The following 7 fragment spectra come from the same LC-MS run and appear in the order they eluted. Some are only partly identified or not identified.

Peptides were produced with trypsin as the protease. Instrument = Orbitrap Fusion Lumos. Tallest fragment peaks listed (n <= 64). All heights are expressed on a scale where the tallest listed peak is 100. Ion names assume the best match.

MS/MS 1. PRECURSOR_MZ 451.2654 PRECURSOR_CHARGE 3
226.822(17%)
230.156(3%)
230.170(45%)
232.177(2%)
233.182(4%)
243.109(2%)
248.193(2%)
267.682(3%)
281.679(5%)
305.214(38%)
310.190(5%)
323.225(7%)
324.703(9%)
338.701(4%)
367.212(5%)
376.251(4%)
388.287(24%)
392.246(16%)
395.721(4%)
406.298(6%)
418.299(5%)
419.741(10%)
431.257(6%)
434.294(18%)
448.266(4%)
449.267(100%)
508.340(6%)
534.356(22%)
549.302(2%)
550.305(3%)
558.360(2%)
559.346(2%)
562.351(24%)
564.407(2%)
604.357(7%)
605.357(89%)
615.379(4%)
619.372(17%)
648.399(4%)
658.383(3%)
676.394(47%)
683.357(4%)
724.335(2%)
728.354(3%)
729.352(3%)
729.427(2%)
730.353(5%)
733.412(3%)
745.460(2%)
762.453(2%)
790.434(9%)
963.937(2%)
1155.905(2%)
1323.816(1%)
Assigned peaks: {"449.267": "b2", "605.357": "y3", "676.394": "b5", "305.214": "intact tag", "562.351": "b3", "534.356": "a3", "434.294": "y1-NH3", "619.372": "b4", "392.246": "b1", "790.434": "y6", "431.257": "b2-H2O", "508.340": "y2", "367.212": "y5 2+", "395.721": "y6 2+", "338.701": "y4 2+", "648.399": "a5", "733.412": "y5", "658.383": "b5-H2O", "729.427": "b6-H2O"}
Peptide: (tmtpro)-SGIGGAD(-h2o)GK(tmtpro) - 90%

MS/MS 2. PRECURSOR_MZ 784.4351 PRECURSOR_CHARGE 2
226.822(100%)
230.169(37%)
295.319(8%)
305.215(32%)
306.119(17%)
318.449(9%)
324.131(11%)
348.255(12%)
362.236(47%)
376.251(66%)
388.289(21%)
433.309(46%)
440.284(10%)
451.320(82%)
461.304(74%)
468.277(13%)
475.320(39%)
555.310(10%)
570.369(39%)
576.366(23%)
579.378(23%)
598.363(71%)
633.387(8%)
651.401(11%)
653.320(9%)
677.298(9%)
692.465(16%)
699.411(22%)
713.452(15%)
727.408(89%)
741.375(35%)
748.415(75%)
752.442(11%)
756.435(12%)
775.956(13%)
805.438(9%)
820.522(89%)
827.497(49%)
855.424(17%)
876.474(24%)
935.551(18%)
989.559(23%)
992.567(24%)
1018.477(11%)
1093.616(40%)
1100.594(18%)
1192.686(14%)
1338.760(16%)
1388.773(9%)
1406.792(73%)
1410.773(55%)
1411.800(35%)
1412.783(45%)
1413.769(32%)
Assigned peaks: {"451.320": "y1", "827.497": "y4", "433.309": "y1-H2O", "741.375": "b4", "305.215": "intact tag", "1100.594": "y7", "855.424": "b5", "713.452": "y3", "468.277": "b1", "1018.477": "b6", "440.284": "a1", "555.310": "b2"}
Peptide: (tmtpro)-YSAN(deam)NYVK(tmtpro) - 98%

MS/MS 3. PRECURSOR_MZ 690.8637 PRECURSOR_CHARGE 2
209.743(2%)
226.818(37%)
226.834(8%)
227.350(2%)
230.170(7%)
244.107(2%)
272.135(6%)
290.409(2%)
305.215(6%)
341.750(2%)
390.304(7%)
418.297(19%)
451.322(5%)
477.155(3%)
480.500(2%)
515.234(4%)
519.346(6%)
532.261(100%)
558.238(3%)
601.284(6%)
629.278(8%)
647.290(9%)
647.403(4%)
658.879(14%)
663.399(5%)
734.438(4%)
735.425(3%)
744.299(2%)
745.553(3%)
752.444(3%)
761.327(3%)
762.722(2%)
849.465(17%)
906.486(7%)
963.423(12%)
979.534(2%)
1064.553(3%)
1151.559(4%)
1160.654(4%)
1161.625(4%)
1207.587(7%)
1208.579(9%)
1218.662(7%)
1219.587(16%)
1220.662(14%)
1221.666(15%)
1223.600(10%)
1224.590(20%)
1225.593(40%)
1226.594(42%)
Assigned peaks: {"532.261": "y4", "418.297": "b1", "849.465": "b5", "963.423": "y8", "647.290": "y5", "906.486": "b6", "390.304": "a1", "272.135": "y2-NH3", "305.215": "intact tag", "519.346": "b2", "734.438": "b4", "515.234": "y4-NH3", "761.327": "y6", "744.299": "y6-NH3"}
Peptide: (tmtpro)-ITTNN(deam)GWNR - 99%

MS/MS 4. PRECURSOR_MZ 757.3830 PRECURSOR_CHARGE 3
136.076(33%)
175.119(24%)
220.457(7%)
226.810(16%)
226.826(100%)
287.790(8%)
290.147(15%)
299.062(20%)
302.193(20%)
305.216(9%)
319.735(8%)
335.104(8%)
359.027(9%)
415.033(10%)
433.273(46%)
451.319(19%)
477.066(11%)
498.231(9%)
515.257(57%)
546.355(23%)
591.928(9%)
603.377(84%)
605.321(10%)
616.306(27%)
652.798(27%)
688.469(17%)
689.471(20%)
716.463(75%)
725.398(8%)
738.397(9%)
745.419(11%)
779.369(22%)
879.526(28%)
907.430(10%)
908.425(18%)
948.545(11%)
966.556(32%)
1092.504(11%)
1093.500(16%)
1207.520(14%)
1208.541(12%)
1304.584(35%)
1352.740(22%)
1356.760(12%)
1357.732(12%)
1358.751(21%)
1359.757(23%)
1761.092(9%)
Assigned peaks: {"603.377": "b3", "716.463": "b4", "515.257": "y4", "433.273": "b1", "1304.584": "y11", "136.076": "Imm-Y", "966.556": "b6", "879.526": "b5", "652.798": "y11 2+", "616.306": "y5", "175.119": "y1", "546.355": "b2", "779.369": "y6", "688.469": "a4", "290.147": "y2", "1207.520": "y10", "1092.504": "y9", "948.545": "b6-H2O", "907.430": "y7", "498.231": "y4-NH3", "305.216": "intact tag"}
Peptide: (tmtpro)-QIGIYSPN(deam)GQQYTPQDR - 90% / (tmtpro)-QIGIYSPNGQ(deam)QYTPQDR - 5%

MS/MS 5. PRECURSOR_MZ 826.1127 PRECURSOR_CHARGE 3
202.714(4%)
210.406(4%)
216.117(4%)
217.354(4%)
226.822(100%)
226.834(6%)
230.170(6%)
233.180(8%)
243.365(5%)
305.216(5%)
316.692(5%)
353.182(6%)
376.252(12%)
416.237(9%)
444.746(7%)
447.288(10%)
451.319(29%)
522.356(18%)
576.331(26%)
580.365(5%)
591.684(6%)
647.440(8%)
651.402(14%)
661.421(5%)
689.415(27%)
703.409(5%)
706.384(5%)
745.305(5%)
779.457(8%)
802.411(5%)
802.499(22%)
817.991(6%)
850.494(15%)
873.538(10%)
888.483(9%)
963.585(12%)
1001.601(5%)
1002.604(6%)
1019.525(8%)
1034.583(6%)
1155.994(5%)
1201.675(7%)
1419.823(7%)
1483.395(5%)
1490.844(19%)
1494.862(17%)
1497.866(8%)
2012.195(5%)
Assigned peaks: {"689.415": "b4", "576.331": "b3", "802.499": "b5", "376.252": "b1", "447.288": "b2", "873.538": "b6", "1201.675": "b9", "1002.604": "b7 isotope", "305.216": "intact tag", "1001.601": "b7", "661.421": "a4"}
Peptide: (tmtpro)-AAEIIAQAEK(tmtpro)MQM(ox)NFR isolated at M+1 - 30% / (tmtpro)-AAEIIAQAEK(tmtpro)M(ox)Q(deam)MNFR - 25% / (tmtpro)-AAEIIAQAEK(tmtpro)M(ox)QMNFR isolated at M+1 - 20% / (tmtpro)-AAEIIAQAEK(tmtpro)M(ox)QMN(deam)FR - 15%

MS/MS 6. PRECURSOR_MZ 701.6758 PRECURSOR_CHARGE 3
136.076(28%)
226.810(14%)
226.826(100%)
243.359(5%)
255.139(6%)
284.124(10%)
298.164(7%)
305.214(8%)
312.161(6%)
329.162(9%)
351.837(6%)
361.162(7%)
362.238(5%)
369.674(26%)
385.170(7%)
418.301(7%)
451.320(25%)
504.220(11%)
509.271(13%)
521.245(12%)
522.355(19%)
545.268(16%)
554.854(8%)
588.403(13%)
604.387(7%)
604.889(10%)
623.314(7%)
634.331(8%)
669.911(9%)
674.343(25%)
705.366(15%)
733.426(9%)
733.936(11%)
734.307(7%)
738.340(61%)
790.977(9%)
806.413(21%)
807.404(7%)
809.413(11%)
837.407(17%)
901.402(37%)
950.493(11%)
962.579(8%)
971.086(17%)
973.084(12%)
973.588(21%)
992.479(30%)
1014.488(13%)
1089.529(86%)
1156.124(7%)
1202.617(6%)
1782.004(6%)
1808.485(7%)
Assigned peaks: {"1089.529": "y9", "738.340": "b4", "901.402": "b5", "992.479": "y8", "136.076": "Imm-Y", "674.343": "y11-H2O 2+", "806.413": "y6", "837.407": "b5-CH4SO", "545.268": "y9 2+", "705.366": "y5", "509.271": "b2", "1014.488": "b6", "521.245": "y3", "950.493": "b6-CH4SO", "504.220": "y3-NH3", "284.124": "PGE internal", "305.214": "intact tag", "634.331": "y4", "385.170": "PGET internal", "623.314": "b3", "1202.617": "y10", "362.238": "b1"}
Peptide: (tmtpro)-GM(ox)NDYLPGETAIW(diox)QR - 85%

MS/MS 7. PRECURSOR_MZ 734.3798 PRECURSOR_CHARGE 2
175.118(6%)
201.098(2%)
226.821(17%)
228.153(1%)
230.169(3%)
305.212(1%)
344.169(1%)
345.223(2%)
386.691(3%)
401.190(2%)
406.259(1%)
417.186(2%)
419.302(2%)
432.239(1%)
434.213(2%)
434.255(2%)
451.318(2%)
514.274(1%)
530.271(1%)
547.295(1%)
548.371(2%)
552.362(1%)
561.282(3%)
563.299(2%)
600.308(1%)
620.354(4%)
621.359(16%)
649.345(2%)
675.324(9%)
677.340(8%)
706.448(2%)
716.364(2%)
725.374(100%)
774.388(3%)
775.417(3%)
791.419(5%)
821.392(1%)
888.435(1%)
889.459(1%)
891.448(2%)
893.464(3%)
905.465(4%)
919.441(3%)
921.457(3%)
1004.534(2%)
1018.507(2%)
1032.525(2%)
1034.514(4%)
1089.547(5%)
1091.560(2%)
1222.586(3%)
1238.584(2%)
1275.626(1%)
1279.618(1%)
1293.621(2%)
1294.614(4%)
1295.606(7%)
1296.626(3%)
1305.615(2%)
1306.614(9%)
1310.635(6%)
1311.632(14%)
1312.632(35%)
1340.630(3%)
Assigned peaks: {"725.374": "parent-H2O 2+", "677.340": "b3", "175.118": "y1", "791.419": "y6", "905.465": "y7", "1034.514": "y8", "921.457": "b5", "774.388": "b4", "893.464": "a5", "434.255": "b1", "417.186": "y3-NH3", "1293.621": "b8", "649.345": "a3", "1091.560": "b7", "563.299": "b2", "434.213": "y3", "305.212": "intact tag", "406.259": "a1", "530.271": "y4-NH3", "888.435": "y7-NH3", "547.295": "y4", "1275.626": "b8-H2O"}
Peptide: (tmtpro)-EENPFLGW(ox)R - 80%